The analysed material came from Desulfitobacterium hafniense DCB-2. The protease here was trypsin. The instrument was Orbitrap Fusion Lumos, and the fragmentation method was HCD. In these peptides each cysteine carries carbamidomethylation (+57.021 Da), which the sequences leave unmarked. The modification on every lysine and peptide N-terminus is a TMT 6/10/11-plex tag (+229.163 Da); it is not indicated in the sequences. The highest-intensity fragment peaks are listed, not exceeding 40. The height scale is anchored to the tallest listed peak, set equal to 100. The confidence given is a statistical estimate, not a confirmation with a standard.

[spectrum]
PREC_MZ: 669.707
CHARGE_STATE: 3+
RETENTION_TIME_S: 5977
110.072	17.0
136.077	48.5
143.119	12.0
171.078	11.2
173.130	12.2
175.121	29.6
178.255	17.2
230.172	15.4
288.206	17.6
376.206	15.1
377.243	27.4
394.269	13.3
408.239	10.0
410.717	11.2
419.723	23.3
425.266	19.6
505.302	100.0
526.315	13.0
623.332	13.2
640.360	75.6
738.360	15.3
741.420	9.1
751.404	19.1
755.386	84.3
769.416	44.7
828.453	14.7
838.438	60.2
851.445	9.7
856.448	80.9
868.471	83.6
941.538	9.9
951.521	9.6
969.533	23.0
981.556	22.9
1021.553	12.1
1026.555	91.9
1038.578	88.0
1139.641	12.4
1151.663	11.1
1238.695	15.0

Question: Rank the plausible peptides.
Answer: FQYTSLGLLDNTHLR, confident, 99%

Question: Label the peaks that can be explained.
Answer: 505.302 b_2, 1026.555 b_7, 1038.578 y_9, 755.386 y_6, 868.471 y_7, 856.448 b_5, 640.360 y_5, 838.438 b_5-H2O, 136.077 imm Y, 769.416 b_4, 175.121 y_1, 377.243 b_1, 969.533 b_6, 981.556 y_8, 425.266 y_3, 751.404 b_4-H2O, 288.206 y_2, 110.072 imm H, 230.172 whole tag, 738.360 y_6-NH3, 1238.695 y_11, 828.453 a_5, 623.332 y_5-NH3, 526.315 y_4, 1139.641 b_8, 1021.553 y_9-NH3, 1151.663 y_10, 408.239 y_3-NH3, 941.538 a_6, 851.445 y_7-NH3, 951.521 b_6-H2O, 741.420 a_4

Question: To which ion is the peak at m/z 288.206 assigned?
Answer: mz=288.206; ion=y_2; description=the last 2 residues (LR), charge 1+